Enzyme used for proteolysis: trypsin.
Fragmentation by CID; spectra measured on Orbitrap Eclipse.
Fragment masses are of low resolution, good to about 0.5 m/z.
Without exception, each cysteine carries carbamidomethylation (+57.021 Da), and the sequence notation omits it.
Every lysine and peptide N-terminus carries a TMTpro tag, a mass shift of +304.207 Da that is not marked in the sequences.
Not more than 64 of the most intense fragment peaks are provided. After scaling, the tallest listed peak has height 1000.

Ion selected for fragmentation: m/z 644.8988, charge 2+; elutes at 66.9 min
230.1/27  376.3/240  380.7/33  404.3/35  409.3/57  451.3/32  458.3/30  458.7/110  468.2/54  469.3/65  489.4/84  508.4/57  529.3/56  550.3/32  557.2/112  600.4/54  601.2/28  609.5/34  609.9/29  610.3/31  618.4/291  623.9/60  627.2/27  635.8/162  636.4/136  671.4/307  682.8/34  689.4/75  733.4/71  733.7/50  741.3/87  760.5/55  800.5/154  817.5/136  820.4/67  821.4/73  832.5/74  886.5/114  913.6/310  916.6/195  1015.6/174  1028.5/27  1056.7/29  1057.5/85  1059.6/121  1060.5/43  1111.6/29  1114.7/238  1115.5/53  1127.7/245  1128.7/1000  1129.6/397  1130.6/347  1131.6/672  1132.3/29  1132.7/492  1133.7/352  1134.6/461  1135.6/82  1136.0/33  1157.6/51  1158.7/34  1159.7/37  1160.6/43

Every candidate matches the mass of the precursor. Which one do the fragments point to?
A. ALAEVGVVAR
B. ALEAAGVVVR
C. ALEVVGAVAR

Option B. Ion types: b and y; matched: 7 for A, 14 for B and 7 for C.

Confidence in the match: 99%
Labelled peaks: 913.6 -> y9, 671.4 -> y7, 618.4 -> b3, 376.3 -> b1, 1114.7 -> b9, 916.6 -> b7, 1015.6 -> b8, 635.8 -> parent-H2O²⁺, 800.5 -> y8, 817.5 -> b6, 489.4 -> b2, 689.4 -> b4, 529.3 -> y5, 760.5 -> b5, 1115.5 -> b9 13C